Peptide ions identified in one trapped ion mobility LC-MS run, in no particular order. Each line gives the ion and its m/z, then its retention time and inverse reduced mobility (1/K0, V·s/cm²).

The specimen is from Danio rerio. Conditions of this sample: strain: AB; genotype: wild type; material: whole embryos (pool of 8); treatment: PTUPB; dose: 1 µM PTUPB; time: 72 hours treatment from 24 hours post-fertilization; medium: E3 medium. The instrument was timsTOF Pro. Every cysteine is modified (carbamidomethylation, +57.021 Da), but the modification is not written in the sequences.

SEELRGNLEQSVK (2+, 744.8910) RT 26.0 min; 1/K0 = 0.976
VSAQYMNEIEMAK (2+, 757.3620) RT 54.6 min; 1/K0 = 1.002
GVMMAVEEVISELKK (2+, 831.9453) RT 69.7 min; 1/K0 = 1.090
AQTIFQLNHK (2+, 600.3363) RT 31.8 min; 1/K0 = 0.892
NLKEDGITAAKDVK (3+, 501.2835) RT 24.9 min; 1/K0 = 0.790
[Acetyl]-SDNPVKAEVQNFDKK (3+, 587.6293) RT 61.9 min; 1/K0 = 0.854
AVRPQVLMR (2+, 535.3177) RT 67.8 min; 1/K0 = 0.859
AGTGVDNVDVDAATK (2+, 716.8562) RT 39.5 min; 1/K0 = 0.934
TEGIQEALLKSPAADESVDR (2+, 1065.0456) RT 67.5 min; 1/K0 = 1.174
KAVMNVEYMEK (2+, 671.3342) RT 29.3 min; 1/K0 = 0.967
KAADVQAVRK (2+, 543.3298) RT 16.2 min; 1/K0 = 0.868
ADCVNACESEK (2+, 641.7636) RT 18.0 min; 1/K0 = 0.885
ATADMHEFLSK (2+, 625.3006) RT 63.6 min; 1/K0 = 0.909
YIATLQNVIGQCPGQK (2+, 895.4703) RT 58.7 min; 1/K0 = 1.075
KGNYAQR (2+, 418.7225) RT 56.8 min; 1/K0 = 0.748
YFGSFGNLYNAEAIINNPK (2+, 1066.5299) RT 67.4 min; 1/K0 = 1.181
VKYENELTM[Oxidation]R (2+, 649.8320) RT 24.4 min; 1/K0 = 0.919
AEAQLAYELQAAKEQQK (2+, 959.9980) RT 62.7 min; 1/K0 = 1.185
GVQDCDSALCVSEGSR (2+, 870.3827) RT 40.8 min; 1/K0 = 1.015
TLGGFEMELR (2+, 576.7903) RT 65.0 min; 1/K0 = 0.845
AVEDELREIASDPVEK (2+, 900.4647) RT 64.4 min; 1/K0 = 1.102
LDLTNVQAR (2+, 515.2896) RT 50.4 min; 1/K0 = 0.817
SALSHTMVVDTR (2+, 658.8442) RT 27.9 min; 1/K0 = 0.934
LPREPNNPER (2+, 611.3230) RT 20.7 min; 1/K0 = 0.857
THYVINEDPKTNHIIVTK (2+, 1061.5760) RT 68.4 min; 1/K0 = 1.221
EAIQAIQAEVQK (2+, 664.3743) RT 50.5 min; 1/K0 = 0.925
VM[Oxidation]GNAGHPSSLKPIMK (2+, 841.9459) RT 25.1 min; 1/K0 = 1.037
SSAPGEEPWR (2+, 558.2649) RT 27.0 min; 1/K0 = 0.827
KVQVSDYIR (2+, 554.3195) RT 28.8 min; 1/K0 = 0.868
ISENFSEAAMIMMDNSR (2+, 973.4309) RT 66.8 min; 1/K0 = 1.102
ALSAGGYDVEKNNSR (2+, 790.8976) RT 24.0 min; 1/K0 = 1.092
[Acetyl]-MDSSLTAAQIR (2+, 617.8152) RT 42.3 min; 1/K0 = 0.938
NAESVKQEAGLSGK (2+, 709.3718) RT 21.5 min; 1/K0 = 0.979
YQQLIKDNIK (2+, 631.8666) RT 28.1 min; 1/K0 = 0.912
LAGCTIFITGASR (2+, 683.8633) RT 60.4 min; 1/K0 = 0.937
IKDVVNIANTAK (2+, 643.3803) RT 29.3 min; 1/K0 = 0.935
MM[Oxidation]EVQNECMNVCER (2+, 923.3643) RT 40.4 min; 1/K0 = 1.051
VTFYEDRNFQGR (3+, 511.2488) RT 63.6 min; 1/K0 = 0.742
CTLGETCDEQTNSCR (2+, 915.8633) RT 21.8 min; 1/K0 = 1.029
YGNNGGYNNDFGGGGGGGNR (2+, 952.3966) RT 24.6 min; 1/K0 = 1.034
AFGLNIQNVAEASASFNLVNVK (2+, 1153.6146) RT 67.6 min; 1/K0 = 1.277
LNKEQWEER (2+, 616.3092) RT 22.3 min; 1/K0 = 0.901
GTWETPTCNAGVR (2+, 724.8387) RT 46.6 min; 1/K0 = 0.937
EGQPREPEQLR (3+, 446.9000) RT 21.5 min; 1/K0 = 0.714
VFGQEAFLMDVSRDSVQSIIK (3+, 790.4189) RT 68.2 min; 1/K0 = 1.013
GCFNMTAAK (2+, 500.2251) RT 25.9 min; 1/K0 = 0.800
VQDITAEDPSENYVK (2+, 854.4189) RT 42.9 min; 1/K0 = 1.010
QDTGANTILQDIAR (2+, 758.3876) RT 61.5 min; 1/K0 = 0.982
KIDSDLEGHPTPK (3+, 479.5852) RT 22.4 min; 1/K0 = 0.766
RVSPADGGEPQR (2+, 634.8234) RT 17.9 min; 1/K0 = 0.891
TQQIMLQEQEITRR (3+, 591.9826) RT 62.6 min; 1/K0 = 0.810
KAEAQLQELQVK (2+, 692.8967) RT 29.2 min; 1/K0 = 0.964
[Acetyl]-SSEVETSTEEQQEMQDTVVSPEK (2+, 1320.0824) RT 37.7 min; 1/K0 = 1.286
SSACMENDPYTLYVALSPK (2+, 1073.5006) RT 66.5 min; 1/K0 = 1.187
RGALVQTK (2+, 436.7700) RT 17.3 min; 1/K0 = 0.747
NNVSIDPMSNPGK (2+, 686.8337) RT 46.9 min; 1/K0 = 0.901
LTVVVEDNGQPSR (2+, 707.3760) RT 46.7 min; 1/K0 = 0.925
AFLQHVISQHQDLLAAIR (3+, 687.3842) RT 68.9 min; 1/K0 = 0.883
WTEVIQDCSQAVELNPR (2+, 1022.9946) RT 55.9 min; 1/K0 = 1.121
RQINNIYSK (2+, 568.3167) RT 21.6 min; 1/K0 = 0.872
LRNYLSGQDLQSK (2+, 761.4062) RT 63.1 min; 1/K0 = 1.028
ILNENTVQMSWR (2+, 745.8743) RT 58.6 min; 1/K0 = 0.971
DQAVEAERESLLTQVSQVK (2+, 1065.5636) RT 64.2 min; 1/K0 = 1.214